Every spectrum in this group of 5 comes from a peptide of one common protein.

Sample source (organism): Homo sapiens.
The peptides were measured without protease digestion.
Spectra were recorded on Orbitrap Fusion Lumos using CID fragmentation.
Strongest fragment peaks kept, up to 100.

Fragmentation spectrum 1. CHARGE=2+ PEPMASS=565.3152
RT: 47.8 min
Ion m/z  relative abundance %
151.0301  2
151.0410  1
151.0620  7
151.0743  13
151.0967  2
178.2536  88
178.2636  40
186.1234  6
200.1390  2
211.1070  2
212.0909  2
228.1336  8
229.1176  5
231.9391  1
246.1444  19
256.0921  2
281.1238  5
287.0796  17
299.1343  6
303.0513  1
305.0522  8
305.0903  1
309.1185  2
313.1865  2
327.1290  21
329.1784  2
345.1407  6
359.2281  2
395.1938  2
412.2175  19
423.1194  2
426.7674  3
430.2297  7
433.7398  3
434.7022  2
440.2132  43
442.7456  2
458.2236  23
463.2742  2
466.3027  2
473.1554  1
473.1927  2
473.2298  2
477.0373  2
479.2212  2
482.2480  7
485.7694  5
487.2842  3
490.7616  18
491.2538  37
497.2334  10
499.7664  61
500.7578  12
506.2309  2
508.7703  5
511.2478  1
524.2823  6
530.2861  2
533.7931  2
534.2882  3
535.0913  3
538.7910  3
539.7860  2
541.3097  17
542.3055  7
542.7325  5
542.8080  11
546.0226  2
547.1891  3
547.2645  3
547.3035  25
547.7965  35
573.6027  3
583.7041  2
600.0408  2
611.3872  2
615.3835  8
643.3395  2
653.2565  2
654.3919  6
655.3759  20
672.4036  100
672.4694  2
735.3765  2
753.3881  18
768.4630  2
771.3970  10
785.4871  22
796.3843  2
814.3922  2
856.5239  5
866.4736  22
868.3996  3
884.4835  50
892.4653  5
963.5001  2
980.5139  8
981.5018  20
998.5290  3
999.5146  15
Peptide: EGSALGKQLNL
Confidence: almost certain, 99%
Peaks accounted for: int GK 186.12; y2-H2O 228.13; y2-NH3 229.12; y2 246.14; b3-H2O 256.09; b4-H2O 327.13; b4 345.14; y3 359.23; a5 430.23; b9-H2O++ 433.74; b5-H2O 440.21; b9++ 442.75; b5 458.22; y9-H2O++ 463.27; y4 487.28; b10-H2O++ 490.76; b10-NH3++ 491.25; b6-H2O 497.23; b10++ 499.77; y5 615.38; b7 643.34; y6-NH3 655.38; y6 672.40; b8-H2O 753.39; y7-NH3 768.46; b8 771.40; y7 785.49; y8 856.52; b9-H2O 866.47; b9 884.48; b10-H2O 980.51; b10-NH3 981.50; b10 998.53

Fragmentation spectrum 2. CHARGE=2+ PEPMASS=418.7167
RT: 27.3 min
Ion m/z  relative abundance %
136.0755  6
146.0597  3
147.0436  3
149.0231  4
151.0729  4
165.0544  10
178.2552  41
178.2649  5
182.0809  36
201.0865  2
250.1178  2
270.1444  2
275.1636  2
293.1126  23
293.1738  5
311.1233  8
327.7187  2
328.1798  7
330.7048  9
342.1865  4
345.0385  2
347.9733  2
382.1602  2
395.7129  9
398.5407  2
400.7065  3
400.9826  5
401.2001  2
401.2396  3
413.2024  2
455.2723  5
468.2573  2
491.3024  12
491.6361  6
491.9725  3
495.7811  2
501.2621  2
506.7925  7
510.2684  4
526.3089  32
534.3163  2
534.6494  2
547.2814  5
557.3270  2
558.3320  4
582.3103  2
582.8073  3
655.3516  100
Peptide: GGARLAEY
Confidence: almost certain, 98%
Peaks accounted for: imm(Y) 136.08; y1 182.08; int AE 201.09; y2-H2O 293.11; y2 311.12; b7++ 328.18; b4 342.19; y3 382.16; b5 455.27; b6 526.31; b7 655.35

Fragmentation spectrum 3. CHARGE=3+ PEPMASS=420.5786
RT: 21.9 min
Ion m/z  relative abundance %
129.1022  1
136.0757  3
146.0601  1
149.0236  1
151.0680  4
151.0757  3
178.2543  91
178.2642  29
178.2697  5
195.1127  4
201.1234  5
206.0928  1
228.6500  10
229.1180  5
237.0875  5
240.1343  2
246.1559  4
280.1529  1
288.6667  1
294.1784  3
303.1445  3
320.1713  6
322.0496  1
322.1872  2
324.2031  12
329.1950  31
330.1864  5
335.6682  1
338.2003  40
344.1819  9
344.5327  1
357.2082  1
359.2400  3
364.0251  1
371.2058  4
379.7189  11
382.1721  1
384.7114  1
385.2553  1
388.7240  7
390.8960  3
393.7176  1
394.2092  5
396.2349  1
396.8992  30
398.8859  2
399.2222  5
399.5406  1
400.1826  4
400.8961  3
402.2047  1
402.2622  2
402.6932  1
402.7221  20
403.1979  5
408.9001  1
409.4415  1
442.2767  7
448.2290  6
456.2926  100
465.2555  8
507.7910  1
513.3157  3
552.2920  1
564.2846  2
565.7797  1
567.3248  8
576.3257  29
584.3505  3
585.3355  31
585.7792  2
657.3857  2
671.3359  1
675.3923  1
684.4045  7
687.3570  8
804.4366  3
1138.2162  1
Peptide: YRQKVEPLRA
Confidence: almost certain, 99%
Peaks accounted for: imm(Y) 136.08; int VE-CO 201.12; y4++ 228.65; int VE 229.12; y2 246.16; b4-NH3++ 280.15; b4++ 288.67; b2-NH3 303.14; b2 320.17; b5-H2O++ 329.20; b5++ 338.20; y3 359.24; b6-H2O++ 393.72; b6-NH3++ 394.21; b6++ 402.72; b3 448.23; y4 456.29; b8++ 507.79; y5-H2O 567.32; b4 576.33; y5 585.34; b5-H2O 657.39; b5 675.39; y6 684.40; b6 804.44

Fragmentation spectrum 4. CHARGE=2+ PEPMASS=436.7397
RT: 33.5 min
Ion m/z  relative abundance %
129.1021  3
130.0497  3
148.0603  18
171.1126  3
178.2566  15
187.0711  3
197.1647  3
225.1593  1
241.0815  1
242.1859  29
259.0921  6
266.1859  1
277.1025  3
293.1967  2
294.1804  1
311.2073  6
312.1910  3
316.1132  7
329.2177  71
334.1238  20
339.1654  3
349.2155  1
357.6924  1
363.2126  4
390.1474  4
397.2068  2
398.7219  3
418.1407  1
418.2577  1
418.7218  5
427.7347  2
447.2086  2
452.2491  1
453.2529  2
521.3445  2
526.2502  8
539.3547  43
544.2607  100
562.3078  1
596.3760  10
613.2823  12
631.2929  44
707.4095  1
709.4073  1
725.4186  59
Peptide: KLSPLGEE
Confidence: almost certain, 99%
Peaks accounted for: y1-H2O 130.05; y1 148.06; int LG 171.11; int GE 187.07; b2-NH3 225.16; b2 242.19; y2-H2O 259.09; y2 277.10; b3-H2O 311.21; b3-NH3 312.19; y3-H2O 316.11; b3 329.22; y3 334.12; b7++ 363.21; int PLGE 397.21; parent-H2O++ 427.73; y4 447.21; b5-H2O 521.34; y5-H2O 526.25; b5 539.35; y5 544.26; b6 596.38; y6-H2O 613.28; y6 631.29; b7-H2O 707.41; b7 725.42

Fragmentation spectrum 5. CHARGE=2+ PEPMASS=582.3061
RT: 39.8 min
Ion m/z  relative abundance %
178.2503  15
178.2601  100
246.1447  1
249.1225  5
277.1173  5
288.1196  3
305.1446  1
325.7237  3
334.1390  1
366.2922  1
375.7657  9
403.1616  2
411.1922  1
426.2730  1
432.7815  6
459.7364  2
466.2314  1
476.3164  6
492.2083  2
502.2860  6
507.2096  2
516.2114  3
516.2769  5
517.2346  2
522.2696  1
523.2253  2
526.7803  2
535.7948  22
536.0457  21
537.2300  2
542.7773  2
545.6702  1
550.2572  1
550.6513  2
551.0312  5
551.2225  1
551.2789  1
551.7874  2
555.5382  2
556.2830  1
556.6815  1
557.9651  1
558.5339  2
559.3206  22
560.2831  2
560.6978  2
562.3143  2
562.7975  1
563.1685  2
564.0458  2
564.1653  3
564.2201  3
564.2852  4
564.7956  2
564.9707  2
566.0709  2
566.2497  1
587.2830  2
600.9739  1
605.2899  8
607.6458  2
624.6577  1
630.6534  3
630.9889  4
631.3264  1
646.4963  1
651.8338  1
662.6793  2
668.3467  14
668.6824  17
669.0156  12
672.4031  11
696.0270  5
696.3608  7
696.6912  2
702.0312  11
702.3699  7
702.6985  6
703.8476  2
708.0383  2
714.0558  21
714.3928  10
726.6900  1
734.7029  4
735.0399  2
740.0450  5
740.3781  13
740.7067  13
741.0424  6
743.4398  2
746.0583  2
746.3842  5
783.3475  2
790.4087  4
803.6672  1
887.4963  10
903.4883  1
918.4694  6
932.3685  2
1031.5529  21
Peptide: FEGSALGKQLN
Confidence: almost certain, 99%
Peaks accounted for: y2 246.14; a2 249.12; b2 277.12; b3 334.14; b4-H2O 403.16; b9++ 459.74; b5 492.21; b10++ 516.28; y5 559.32; b6-H2O 587.28; b6 605.29; y6 672.40; y7 743.44; b8 790.41; y9 887.50; b9 918.47; b10 1031.55

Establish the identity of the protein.
Apolipoprotein A-I (APOA1, P02647).

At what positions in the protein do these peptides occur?
FEGSALGKQLN (57-67), EGSALGKQLNL (58-68), YRQKVEPLRA (139-148), KLSPLGEE (164-171), GGARLAEY (209-216).

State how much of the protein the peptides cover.
14% of the sequence (38 out of 267 residues).